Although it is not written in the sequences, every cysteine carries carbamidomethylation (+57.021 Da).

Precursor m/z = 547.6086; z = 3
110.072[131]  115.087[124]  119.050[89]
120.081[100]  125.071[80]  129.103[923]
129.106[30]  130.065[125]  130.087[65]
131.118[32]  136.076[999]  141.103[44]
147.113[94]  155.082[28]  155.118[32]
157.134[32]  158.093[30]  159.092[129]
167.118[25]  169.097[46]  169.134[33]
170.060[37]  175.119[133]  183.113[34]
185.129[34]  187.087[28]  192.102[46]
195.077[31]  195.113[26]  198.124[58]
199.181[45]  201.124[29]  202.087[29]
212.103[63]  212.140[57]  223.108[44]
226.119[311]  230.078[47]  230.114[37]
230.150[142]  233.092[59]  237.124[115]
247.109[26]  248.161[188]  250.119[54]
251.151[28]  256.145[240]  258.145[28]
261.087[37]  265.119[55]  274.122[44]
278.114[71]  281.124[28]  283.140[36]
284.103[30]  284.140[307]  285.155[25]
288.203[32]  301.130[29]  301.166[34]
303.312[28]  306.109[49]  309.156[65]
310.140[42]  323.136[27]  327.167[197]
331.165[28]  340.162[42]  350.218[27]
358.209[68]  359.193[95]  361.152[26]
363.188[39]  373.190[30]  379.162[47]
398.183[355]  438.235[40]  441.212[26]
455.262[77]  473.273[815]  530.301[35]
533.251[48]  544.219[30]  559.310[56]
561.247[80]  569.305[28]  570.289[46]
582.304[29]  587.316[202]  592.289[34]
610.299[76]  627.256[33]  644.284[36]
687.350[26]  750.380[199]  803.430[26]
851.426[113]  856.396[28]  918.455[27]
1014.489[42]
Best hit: TKPWNYTYNPQTK [99%]
Modified residues: none
Error: +2.7 ppm
Intensity explained: 57%
Bonds covered: 8 of 12
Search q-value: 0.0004
Neutral mass: 1639.804 Da
Peak annotations: [(129.103, "y1-H2O"), (130.087, "y1-NH3"), (136.076, "immonium Y"), (147.113, "y1"), (159.092, "immonium W"), (212.140, "b2-H2O"), (230.150, "b2"), (248.161, "y2"), (285.155, "y5-H2O(2+)"), (309.156, "int PQT-H2O"), (327.167, "int PQT"), (340.162, "int NPQ"), (358.209, "y3-H2O"), (359.193, "y3-NH3"), (361.152, "int NYT-H2O"), (379.162, "int NYT"), (398.183, "int PWN"), (441.212, "int NPQT"), (455.262, "y4-H2O"), (473.273, "y4"), (561.247, "int PWNY"), (569.305, "y5-H2O"), (570.289, "y5-NH3"), (587.316, "y5"), (610.299, "b5-NH3"), (750.380, "y6"), (851.426, "y7"), (1014.489, "y8")]

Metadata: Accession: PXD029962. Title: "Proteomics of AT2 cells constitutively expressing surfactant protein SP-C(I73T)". Organism of origin: Mus musculus. Enzymatic digestion was performed using trypsin. Acquisition details: instrument Q Exactive HF, fragmentation HCD.